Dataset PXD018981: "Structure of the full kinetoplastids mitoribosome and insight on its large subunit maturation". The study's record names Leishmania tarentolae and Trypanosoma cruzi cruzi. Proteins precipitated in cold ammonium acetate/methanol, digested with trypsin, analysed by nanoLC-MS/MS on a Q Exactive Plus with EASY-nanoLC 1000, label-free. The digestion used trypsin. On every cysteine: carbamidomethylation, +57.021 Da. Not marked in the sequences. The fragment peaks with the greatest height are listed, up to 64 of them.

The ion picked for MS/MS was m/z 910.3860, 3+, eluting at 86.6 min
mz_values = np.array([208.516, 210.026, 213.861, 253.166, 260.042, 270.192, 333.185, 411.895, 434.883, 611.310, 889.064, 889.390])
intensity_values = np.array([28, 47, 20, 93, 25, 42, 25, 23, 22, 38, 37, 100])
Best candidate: IRPEDSDAWTESMEDM(+15.99)DRSESAR
ID confidence: 30%
Other possibilities: IRPEDSDAWTESM(+15.99)EDMDRSESAR [25%]; anything else [45%]
Precursor neutral mass: 2728.136 Da
Fragment matches (top candidate): 333.185: y3 +SAR, 270.192: b2 +IR, 611.310: b5 +PED, 253.166: b2-NH3